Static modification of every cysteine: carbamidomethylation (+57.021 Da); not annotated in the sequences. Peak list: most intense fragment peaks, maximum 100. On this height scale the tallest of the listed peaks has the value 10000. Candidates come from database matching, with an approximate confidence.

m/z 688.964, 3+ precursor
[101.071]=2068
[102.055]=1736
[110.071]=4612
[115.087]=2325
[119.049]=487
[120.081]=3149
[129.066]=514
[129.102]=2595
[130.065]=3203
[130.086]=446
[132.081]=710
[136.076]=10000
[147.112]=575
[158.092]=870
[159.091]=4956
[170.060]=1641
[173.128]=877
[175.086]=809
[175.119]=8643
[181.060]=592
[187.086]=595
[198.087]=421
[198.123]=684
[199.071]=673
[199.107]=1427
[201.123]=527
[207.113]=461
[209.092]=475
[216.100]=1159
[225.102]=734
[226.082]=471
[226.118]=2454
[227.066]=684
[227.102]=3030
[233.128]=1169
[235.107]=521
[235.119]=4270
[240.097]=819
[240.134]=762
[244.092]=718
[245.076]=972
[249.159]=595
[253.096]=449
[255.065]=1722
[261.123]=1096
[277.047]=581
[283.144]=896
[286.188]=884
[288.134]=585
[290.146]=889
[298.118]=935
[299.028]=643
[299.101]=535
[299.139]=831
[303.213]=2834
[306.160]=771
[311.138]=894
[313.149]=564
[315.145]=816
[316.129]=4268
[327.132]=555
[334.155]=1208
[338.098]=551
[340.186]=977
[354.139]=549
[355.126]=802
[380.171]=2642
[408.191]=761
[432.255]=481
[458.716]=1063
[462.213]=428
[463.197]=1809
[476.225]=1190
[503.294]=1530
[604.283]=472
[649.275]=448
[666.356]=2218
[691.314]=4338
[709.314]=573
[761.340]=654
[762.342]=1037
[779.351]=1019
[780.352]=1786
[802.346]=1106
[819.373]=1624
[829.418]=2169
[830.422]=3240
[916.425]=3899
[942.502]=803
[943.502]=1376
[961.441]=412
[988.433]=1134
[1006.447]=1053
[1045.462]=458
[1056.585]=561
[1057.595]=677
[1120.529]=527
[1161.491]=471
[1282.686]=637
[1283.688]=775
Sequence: WEFWQQDEPQSQWDR
Probability correct: 99%
Modified residues: none
Formula: C94H121N25O29
Calculated monoisotopic mass: 2063.8762 Da
Explained intensity: 32%
Cleavages seen: 11 of 14
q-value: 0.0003
Taxon: Rattus norvegicus
Precursor neutral mass: 2063.870 Da
Order not shown by the fragments: W1-E2, Q5-D7
Ions assigned:
- 101.071: imm Q
- 102.055: imm E
- 120.081: imm F
- 158.092: y1-17
- 159.091: imm W
- 175.119: y1
- 288.134: a2
- 290.146: y2
- 298.118: b2-18
- 313.149: int PQS
- 316.129: b2
- 458.716: y7^2
- 462.213: int FWQ
- 463.197: b3
- 476.225: y3
- 604.283: y4
- 649.275: b4
- 691.314: y5
- 802.346: y6-17
- 819.373: y6
- 916.425: y7
- 1045.462: y8

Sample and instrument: The biological material was derived from Rattus norvegicus. The study defines the protein composition of scent marks deposited by female rats and compares it with voided urine and clitoral gland extracts to identify the tissue origin of scent proteins. Samples come from Brown Norway and Wistar Han laboratory females and from wild-caught females, and were analysed by label-free quantitative proteomics. Proteolytic enzyme: trypsin.